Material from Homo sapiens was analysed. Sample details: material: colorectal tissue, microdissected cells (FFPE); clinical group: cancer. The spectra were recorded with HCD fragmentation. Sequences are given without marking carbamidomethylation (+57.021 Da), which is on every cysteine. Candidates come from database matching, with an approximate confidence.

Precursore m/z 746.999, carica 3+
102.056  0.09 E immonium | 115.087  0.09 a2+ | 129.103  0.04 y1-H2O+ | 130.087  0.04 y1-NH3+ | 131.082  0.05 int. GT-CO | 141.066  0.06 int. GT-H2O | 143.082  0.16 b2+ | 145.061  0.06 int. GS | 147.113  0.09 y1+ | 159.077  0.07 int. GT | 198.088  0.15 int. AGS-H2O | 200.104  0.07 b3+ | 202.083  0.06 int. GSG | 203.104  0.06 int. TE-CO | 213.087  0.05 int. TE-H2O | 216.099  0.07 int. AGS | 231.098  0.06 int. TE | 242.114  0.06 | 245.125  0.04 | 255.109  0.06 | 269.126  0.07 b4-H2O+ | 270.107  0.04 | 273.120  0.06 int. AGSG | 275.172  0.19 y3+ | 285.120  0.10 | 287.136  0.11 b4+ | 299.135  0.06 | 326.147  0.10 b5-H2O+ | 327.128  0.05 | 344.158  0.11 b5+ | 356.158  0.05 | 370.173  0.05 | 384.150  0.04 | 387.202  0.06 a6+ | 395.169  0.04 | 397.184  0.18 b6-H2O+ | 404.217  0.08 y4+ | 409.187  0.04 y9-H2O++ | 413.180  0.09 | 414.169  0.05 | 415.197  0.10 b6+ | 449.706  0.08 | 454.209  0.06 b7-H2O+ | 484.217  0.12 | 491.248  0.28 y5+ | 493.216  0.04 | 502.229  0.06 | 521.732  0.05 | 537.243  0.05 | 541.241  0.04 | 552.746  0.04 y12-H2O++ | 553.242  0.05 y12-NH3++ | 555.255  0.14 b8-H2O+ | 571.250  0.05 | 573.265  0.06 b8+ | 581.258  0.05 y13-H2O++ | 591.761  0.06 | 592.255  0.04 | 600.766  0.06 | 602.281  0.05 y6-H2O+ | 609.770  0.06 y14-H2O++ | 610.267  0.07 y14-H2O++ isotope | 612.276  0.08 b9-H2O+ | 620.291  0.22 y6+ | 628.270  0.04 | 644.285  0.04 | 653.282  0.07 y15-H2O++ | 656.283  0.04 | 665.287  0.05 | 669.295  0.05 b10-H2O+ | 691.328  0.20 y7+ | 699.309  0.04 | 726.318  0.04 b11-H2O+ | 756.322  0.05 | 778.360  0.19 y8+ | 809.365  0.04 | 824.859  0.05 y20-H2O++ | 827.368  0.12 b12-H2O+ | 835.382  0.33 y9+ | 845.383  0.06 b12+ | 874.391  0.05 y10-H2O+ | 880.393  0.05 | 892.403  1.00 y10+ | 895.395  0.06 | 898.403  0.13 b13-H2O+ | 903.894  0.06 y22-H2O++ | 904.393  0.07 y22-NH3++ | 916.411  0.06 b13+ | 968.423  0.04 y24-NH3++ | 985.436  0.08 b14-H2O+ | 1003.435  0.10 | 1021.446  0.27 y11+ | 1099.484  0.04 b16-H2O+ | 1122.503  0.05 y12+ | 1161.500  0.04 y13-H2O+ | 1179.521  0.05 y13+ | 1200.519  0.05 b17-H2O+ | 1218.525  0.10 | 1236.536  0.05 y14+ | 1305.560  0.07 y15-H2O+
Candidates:
1) AAGSGAGTGGGTASGGTEGGSAESEGAK: 0.99
Modifications: none
Formula: C85H139N29O42
Calculated mass: 2237.9632 Da
Organism: Homo sapiens
Stretches of unproven order: G7-T8, G9-T12, G26-A27